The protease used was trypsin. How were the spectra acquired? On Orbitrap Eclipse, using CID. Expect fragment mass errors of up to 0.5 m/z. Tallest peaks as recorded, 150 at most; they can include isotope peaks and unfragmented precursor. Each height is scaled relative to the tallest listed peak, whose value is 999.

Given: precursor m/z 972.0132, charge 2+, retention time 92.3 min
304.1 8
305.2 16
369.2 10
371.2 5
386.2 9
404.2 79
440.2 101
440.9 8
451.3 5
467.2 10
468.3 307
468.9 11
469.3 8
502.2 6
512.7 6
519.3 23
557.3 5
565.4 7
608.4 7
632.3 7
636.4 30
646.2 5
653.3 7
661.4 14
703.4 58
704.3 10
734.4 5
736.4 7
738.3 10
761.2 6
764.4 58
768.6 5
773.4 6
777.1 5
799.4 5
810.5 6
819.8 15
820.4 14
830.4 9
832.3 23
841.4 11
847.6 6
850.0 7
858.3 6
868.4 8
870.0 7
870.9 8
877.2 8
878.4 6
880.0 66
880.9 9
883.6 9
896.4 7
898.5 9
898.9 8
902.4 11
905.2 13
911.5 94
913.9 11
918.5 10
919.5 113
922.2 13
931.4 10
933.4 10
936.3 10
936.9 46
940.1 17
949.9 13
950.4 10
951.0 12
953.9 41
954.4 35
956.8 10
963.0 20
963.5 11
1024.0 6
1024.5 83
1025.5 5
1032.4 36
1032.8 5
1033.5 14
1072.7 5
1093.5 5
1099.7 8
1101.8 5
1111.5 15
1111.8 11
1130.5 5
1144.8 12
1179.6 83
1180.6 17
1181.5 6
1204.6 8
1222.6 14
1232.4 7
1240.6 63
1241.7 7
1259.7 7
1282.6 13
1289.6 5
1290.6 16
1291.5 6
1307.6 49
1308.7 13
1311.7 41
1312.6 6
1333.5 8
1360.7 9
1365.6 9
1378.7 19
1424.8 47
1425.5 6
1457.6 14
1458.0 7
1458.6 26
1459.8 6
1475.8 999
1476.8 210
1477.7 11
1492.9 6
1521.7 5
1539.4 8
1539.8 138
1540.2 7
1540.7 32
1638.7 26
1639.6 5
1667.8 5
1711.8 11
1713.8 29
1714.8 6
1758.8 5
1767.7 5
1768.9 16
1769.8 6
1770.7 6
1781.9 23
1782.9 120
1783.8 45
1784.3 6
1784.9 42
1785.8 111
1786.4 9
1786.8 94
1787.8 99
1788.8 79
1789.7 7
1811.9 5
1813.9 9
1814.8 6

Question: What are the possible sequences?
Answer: (tmtpro)-YPAQFISEAIDQTR
Probability: 99%

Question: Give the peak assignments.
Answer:
m/z 404.2: y3
m/z 440.2: a1
m/z 468.3: b1
m/z 519.3: y4
m/z 636.4: b3
m/z 703.4: y6
m/z 704.3: y6 13C
m/z 764.4: b4
m/z 832.3: y7
m/z 911.5: b5
m/z 919.5: y8
m/z 1024.5: b6
m/z 1025.5: b6 13C
m/z 1032.4: y9
m/z 1179.6: y10
m/z 1180.6: y10 13C
m/z 1240.6: b8
m/z 1241.7: b8 13C
m/z 1307.6: y11
m/z 1308.7: y11 13C
m/z 1311.7: b9
m/z 1312.6: b9 13C
m/z 1424.8: b10
m/z 1458.6: y13-NH3
m/z 1459.8: y13-NH3 13C
m/z 1475.8: y13
m/z 1476.8: y13 13C
m/z 1539.8: b11

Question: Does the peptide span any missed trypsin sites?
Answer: The peptide contains none.

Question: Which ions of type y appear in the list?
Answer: y3, y4, y6, y7, y8, y9, y10, y11 and y13.

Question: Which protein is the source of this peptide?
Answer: Isoleucine--tRNA ligase (ileS, A0ABY3WPJ7), residues 553 to 566.